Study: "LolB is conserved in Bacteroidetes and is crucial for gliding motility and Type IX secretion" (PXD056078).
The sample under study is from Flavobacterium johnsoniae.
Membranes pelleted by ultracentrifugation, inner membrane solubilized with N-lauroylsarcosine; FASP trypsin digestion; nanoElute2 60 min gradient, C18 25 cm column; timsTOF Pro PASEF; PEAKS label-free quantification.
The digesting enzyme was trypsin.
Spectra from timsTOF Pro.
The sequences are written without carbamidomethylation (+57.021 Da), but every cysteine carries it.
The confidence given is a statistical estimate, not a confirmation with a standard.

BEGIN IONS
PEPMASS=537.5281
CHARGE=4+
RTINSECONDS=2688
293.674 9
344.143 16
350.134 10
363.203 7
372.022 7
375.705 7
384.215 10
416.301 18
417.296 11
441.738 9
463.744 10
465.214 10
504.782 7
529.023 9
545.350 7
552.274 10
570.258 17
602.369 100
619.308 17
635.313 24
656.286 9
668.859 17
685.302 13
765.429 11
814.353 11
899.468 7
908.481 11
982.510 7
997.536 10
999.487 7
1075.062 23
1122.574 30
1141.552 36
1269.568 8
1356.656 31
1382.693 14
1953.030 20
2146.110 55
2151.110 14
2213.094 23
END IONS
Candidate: GHFLDDKLVDELYGEIRK (90%)
Chemical formula: C97H151N25O30 | Error: -10.5 ppm | Matched intensity: 42% | Bond coverage: 10 of 17 | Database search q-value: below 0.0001 | Neutral mass: 2146.083 Da | Order taken from the database: G1-H2, F3-D5, K7-L8, D10-E11, I16-K18
Labelled peaks:
- y3, 416.30
- y4, 545.35
- y5, 602.37
- y6, 765.43
- y9, 1122.57
- y16, 1953.03
- b5, 570.26
- b6, 685.30
- b8(2+), 463.74
- b11(2+), 635.31
- b12, 1382.69
- b8-H2O, 908.48
- int. YGE, 350.13